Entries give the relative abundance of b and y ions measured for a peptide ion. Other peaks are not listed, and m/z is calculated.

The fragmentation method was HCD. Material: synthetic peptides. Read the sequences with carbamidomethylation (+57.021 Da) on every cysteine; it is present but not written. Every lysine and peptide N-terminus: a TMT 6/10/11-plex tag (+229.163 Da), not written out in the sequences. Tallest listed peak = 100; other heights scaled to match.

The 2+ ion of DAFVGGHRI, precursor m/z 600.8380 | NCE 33
288.203  10 <y_2>
345.197  51 <b_1>
416.234  17 <b_2>
425.262  8 <y_3>
457.240  12 <b_7++>
535.291  100 <b_8++>
539.305  17 <y_5>
563.303  25 <b_3>
638.373  12 <y_6>
662.371  21 <b_4>
719.393  14 <b_5>
776.414  32 <b_6>
785.442  21 <y_7>
856.479  42 <y_8>
913.473  7 <b_7>

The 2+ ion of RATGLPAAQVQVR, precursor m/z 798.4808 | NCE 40
175.119  91 <y_1>
274.187  15 <y_2>
386.271  30 <b_1>
402.246  9 <y_3>
413.261  12 <b_6++>
448.779  33 <b_7++>
457.308  5 <b_2>
484.298  46 <b_8++>
501.314  9 <y_4>
548.327  100 <b_9++>
558.356  3 <b_3>
597.861  26 <b_10++>
615.378  12 <b_4>
629.373  5 <y_5>
661.891  26 <b_11++>
711.425  77 <b_12++>
728.462  24 <b_5>
771.447  6 <y_7>
825.514  2 <b_6>
868.500  65 <y_8>
896.552  14 <b_7>
967.589  36 <b_8>
981.584  8 <y_9>
1038.605  25 <y_10>
1095.647  39 <b_9>
1139.653  27 <y_11>
1194.716  12 <b_10>
1210.690  60 <y_12>
1322.774  9 <b_11>

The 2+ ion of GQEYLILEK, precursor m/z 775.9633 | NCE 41
287.192  24 <b_1>
376.276  46 <y_1>
415.250  32 <b_2>
504.321  1 <y_6++>
505.318  30 <y_2>
544.293  84 <b_3>
618.402  41 <y_3>
707.356  100 <b_4>
731.486  22 <y_4>
820.440  88 <b_5>
844.570  11 <y_5>
933.524  40 <b_6>
1007.634  7 <y_6>
1046.608  12 <b_7>
1136.676  3 <y_7>
1175.651  6 <b_8>

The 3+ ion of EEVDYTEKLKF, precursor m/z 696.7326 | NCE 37
166.086  2 <y_1>
359.213  27 <b_1>
488.255  44 <b_2>
497.347  24 <y_4++>
523.344  31 <y_2>
561.868  10 <y_5++>
587.324  18 <b_3>
612.392  12 <y_6++>
636.428  24 <y_3>
693.924  90 <y_7++>
702.351  100 <b_4>
726.885  25 <b_8++>
751.437  16 <y_8++>
783.427  17 <b_9++>
800.971  17 <y_9++>
865.492  15 <y_10++>
993.686  5 <y_4>
1095.504  13 <b_7>
1122.729  5 <y_5>
1386.840  2 <y_7>
1501.867  4 <y_8>

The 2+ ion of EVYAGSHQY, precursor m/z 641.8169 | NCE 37
182.081  7 <y_1>
310.140  6 <y_2>
359.213  26 <b_1>
447.199  8 <y_3>
458.281  36 <b_2>
487.251  16 <b_7++>
534.231  1 <y_4>
551.280  19 <b_8++>
591.252  2 <y_5>
621.345  37 <b_3>
662.289  2 <y_6>
692.382  30 <b_4>
749.403  62 <b_5>
836.435  100 <b_6>
973.494  7 <b_7>

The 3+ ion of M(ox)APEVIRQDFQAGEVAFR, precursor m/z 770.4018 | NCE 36
175.119  10 <y_1>
322.187  1 <y_2>
377.206  2 <b_1>
393.224  1 <y_3>
448.243  2 <b_2>
492.293  5 <y_4>
643.342  3 <b_9++>
674.338  2 <b_4>
678.357  3 <y_6>
749.394  100 <y_7>
773.406  2 <b_5>
780.906  1 <b_11++>
818.434  5 <y_14++>
877.453  13 <y_8>
909.456  4 <b_14++>
931.481  9 <y_16++>
958.991  1 <b_15++>
967.000  9 <y_17++>
994.509  2 <b_16++>
1024.521  13 <y_9>
1139.548  3 <y_10>
1267.607  3 <y_11>

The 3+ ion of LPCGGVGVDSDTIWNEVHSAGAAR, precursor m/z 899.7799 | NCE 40
175.119  43 <y_1>
246.156  8 <y_2>
317.193  4 <y_3>
335.175  11 <y_7++>
343.254  100 <b_1>
374.215  13 <y_4>
445.252  22 <y_5>
532.284  62 <y_6>
599.292  5 <y_11++>
600.338  13 <b_3>
657.359  17 <b_4>
669.343  67 <y_7>
714.381  83 <b_5>
768.411  37 <y_8>
813.449  52 <b_6>
870.471  67 <b_7>
897.454  25 <y_9>
969.539  28 <b_8>
1011.497  50 <y_10>
1084.566  31 <b_9>
1171.598  8 <b_10>
1197.576  59 <y_11>
1286.625  28 <b_11>
1310.660  10 <y_12>
1387.672  16 <b_12>
1411.708  8 <y_13>

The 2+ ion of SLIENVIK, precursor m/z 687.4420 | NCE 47
317.202  100 <b_1>
376.276  52 <y_1>
430.286  78 <b_2>
489.360  25 <y_2>
543.370  32 <b_3>
588.428  7 <y_3>
672.413  33 <b_4>
702.471  7 <y_4>
786.456  35 <b_5>
831.514  4 <y_5>
885.524  7 <b_6>
944.598  2 <y_6>

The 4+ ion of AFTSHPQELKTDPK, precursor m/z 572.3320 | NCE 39
237.168  2 <y_2++>
301.207  11 <b_1>
376.276  9 <y_1>
387.211  5 <b_5++>
448.276  12 <b_2>
473.328  100 <y_2>
499.766  3 <b_7++>
505.305  8 <y_9+++>
523.834  7 <y_5++>
533.308  1 <b_10+++>
549.323  18 <b_3>
564.288  3 <b_8++>
580.376  9 <y_6++>
588.355  2 <y_3>
605.333  5 <b_12+++>
636.355  36 <b_4>
644.897  12 <y_7++>
689.403  3 <y_4>
708.927  7 <y_8++>
757.453  12 <y_9++>
773.414  10 <b_5>